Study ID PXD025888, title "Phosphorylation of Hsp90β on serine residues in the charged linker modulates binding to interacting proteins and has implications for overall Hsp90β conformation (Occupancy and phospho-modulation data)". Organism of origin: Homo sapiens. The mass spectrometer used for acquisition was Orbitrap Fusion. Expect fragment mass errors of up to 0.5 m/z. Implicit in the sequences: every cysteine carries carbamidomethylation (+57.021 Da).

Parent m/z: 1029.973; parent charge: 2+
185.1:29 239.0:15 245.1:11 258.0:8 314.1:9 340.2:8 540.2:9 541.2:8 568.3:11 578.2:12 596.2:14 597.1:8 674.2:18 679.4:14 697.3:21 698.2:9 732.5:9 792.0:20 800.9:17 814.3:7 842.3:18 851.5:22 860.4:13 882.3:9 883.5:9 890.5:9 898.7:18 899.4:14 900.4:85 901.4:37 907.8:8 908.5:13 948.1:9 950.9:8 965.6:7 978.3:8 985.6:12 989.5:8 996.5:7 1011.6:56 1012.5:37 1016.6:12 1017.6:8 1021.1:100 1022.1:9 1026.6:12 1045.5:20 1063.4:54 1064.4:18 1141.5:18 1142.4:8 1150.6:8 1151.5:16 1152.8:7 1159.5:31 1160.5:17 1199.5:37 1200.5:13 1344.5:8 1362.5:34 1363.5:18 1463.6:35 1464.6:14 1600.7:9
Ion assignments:
* 185.1 = y1
* 314.1 = y2
* 674.2 = y6
* 900.4 = y8
* 1063.4 = y9
* 1199.5 = y10
* 1362.5 = y11
* 1463.6 = y12
* 732.5 = y12^2+
* 1600.7 = y13
* 800.9 = y13^2+
* 851.5 = y14^2+
* 907.8 = y15^2+
* 965.6 = y16^2+
* 245.1 = b2
* 596.2 = b5
* 697.3 = b6
* 860.4 = b7
* 996.5 = b8
* 1159.5 = b9
* 882.3 = y8-H2O
* 1045.5 = y9-H2O
* 1344.5 = y11-H2O
* 792.0 = y13-H2O^2+
* 340.2 = b3-H2O
* 578.2 = b5-H2O
* 679.4 = b6-H2O
* 842.3 = b7-H2O
* 1141.5 = b9-H2O
* 568.3 = a5
* 1021.1 = p-H2O^2+
* 597.1 = b5 iso1
* 698.2 = b6 iso1
* 901.4 = y8 iso1
* 1064.4 = y9 iso1
* 1160.5 = b9 iso1
* 1200.5 = y10 iso1
* 1363.5 = y11 iso1
* 1464.6 = y12 iso1
Sequence: EDITHTYK(+8.01)YPEGSSEER(+10.01) (99%)
PTMs: a heavy SILAC label on K8 and a heavy SILAC label on R17; Calculated monoisotopic mass: 2057.9297 Da; Intensity explained: 72%; Backbone bonds with an ion: 12 of 16; Source protein: Protein-glutamine gamma-glutamyltransferase 2 (TGM2, P21980); Organism: Homo sapiens; Residues whose order the peaks leave open: P10-E11, G12-E15